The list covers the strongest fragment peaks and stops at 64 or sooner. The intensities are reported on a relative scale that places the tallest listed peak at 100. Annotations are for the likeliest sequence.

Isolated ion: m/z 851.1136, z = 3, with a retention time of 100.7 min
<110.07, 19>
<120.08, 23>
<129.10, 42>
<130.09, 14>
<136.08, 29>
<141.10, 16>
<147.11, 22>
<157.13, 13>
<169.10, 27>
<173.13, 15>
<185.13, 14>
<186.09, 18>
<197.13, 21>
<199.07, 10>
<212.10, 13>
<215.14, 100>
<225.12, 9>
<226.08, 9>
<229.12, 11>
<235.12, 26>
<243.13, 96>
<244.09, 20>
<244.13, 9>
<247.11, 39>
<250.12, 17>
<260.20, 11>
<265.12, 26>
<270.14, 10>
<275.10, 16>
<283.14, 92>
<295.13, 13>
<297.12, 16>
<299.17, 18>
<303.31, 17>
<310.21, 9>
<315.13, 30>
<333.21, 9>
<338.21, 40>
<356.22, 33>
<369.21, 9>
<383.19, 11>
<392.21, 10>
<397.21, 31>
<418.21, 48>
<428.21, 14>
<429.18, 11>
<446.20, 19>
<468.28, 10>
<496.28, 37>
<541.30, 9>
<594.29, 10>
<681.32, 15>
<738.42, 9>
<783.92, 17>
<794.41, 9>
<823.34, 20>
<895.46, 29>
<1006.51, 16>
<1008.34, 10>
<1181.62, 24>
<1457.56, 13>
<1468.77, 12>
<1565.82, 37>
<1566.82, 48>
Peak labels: 147.11 (y1+ +K) | 333.21 (y3+ +SV) | 594.29 (y5+ +C(+57.02)T) | 681.32 (y6+ +S) | 794.41 (y7+ +L) | 895.46 (y8+ +T) | 1181.62 (y10+ +TK(+57.02)) | 1468.77 (y13+ +STV) | 1565.82 (y14+ +P) | 243.13 (b2+ +EL) | 356.22 (b3+ +L) | 541.30 (b5+ +AN) | 129.10 (y1-H2O+) | 130.09 (y1-NH3+) | 225.12 (b2-H2O+) | 338.21 (b3-H2O+) | 215.14 (a2+) | 283.14 (ANP internal) | 299.17 (LAN internal) | 446.20 (PANY internal) | 136.08 (Imm-Y) | 1566.82 (y14+ 13C)
Leading candidate: ELLANPANYPSTVTK(+57.02)TLSC(+57.02)TSVK 0.75

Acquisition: The material is from Mus musculus. Proteomic comparison of isolated lung alveolar type 2 cells from postnatal day 21 mice. Mice carry the surfactant protein C I73T knock-in mutation, with or without AT2-specific Emc3 deletion, and are compared with controls. The aim is to see how Emc3 loss changes the proteome altered by the mutation. Experimental condition: strain: C57BL/6J; material: isolated lung alveolar type 2 cells; genotype: Sftpc I73T knock-in (I73T/CreERT). The enzyme used for digestion was trypsin. For these measurements the instrument was Q Exactive HF and fragmentation was done by HCD.